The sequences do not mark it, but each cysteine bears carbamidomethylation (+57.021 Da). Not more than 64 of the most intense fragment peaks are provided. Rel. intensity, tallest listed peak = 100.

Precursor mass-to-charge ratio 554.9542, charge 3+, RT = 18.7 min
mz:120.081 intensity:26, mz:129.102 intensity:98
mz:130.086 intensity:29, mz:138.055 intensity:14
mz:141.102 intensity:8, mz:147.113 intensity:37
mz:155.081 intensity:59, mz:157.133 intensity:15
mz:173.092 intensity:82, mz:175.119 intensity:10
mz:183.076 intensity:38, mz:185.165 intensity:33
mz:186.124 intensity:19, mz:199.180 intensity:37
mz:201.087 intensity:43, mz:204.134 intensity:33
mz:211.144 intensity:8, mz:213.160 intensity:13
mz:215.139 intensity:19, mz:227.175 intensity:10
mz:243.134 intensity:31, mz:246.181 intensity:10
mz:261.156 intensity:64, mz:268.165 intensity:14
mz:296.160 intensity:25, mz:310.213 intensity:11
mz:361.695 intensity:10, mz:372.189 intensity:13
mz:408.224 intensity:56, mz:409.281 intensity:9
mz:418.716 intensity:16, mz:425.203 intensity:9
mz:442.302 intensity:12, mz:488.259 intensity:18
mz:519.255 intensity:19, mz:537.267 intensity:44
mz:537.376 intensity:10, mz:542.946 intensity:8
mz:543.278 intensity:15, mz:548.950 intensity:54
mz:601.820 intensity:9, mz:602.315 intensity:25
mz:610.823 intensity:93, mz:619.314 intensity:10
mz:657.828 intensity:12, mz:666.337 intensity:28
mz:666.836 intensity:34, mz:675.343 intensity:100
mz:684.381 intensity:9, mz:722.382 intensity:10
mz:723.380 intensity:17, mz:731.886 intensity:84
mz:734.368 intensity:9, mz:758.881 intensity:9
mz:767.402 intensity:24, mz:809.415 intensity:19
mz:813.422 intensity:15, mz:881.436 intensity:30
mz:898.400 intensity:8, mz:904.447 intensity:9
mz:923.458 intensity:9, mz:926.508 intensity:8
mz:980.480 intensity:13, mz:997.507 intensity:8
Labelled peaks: {"675.343": "y12^2+", "129.102": "y1-H2O", "610.823": "y11^2+", "731.886": "y13^2+", "173.092": "a2", "261.156": "y3", "408.224": "y4", "548.950": "precursor-H2O^3+", "537.267": "y5", "201.087": "b2", "183.076": "b2-H2O", "147.113": "y1", "666.836": "y12-NH3^2+", "204.134": "y2", "243.134": "internal LE", "130.086": "y1-NH3", "666.337": "y12-H2O^2+", "120.081": "immonium F", "296.160": "b3-H2O", "602.315": "y11-NH3^2+", "767.402": "y14^2+", "809.415": "b7-H2O", "186.124": "y2-H2O", "215.139": "internal LE-CO", "519.255": "y5-H2O", "488.259": "y13^3+", "418.716": "y8^2+", "980.480": "b9-H2O", "619.314": "b11-H2O^2+", "722.382": "y7", "361.695": "y7^2+", "601.820": "y11-H2O^2+", "923.458": "b8-H2O", "425.203": "b4-H2O"}
Interpretation: EALELRDNGKEFGGK (99%)
Formula: C71H115N21O25
Theoretical neutral mass: 1661.8373 Da
Explained intensity: 74%
Bond coverage: 11 of 14
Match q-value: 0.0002
Neutral mass: 1661.841 Da

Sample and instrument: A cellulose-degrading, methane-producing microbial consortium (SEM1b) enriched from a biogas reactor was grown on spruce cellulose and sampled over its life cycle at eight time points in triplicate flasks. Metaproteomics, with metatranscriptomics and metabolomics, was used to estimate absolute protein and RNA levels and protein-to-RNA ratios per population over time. Experimental condition: organism: SEM1b microbial consortium (Ruminiclostridium thermocellum, Coprothermobacter proteolyticus, Methanothermobacter thermautotrophicus and others); material: cells from culture; medium: spruce cellulose medium; time: 23 h. enzyme=trypsin. The mass spectrometer used was Q Exactive, with HCD as the fragmentation method.